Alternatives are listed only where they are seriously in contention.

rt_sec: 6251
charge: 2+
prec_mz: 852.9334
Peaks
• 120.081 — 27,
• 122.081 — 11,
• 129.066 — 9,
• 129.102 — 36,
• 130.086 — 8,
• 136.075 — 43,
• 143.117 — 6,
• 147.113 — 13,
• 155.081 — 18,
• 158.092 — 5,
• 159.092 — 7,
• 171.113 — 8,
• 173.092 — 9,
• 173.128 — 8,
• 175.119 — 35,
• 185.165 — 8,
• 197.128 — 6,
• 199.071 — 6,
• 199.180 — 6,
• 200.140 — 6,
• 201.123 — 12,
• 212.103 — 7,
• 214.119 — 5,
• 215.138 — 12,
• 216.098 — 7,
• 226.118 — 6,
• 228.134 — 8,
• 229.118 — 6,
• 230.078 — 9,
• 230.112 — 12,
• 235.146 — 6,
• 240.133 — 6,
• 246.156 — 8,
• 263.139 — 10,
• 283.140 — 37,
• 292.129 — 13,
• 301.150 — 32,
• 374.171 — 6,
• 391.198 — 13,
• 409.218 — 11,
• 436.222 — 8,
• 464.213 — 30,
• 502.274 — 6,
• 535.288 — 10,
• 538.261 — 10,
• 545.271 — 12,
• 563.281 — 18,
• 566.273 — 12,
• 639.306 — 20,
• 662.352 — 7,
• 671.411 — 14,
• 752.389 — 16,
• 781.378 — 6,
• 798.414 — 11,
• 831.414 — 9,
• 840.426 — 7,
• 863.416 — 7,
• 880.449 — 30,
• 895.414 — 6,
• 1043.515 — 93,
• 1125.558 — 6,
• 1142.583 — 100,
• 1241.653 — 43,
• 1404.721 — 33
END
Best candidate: ATQYVVYQITEYAR, confident, 99%
Precursor mass error: +0.2 ppm; Share of listed intensity explained: 70%; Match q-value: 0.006; Order not fixed by the main ion series: A1-T2
Assigned peaks: 136.08 [imm Y]; 155.08 [b2-H2O]; 158.09 [y1-NH3]; 173.09 [b2]; 175.12 [y1]; 197.13 [int. IT-H2O]; 212.10 [int. TQ-H2O]; 215.14 [int. IT]; 230.11 [int. TQ]; 235.15 [int. YV-CO]; 246.16 [y2]; 263.14 [int. YV]; 283.14 [b3-H2O]; 292.13 [int. QY]; 301.15 [b3]; 391.20 [int. QYV]; 409.22 [y3]; 464.21 [b4]; 535.29 [a5]; 538.26 [y4]; 545.27 [b5-H2O]; 563.28 [b5]; 639.31 [y5]; 662.35 [b6]; 752.39 [y6]; 863.42 [y7-NH3]; 880.45 [y7]; 1043.52 [y8]; 1125.56 [y9-NH3]; 1142.58 [y9]; 1241.65 [y10]; 1404.72 [y11]

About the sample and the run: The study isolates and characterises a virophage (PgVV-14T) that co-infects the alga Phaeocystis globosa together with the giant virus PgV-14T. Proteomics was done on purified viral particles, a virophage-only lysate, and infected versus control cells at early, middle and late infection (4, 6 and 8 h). The sample: method: Q Exactive HF. The proteins underwent trypsin digestion. Frag. method: HCD.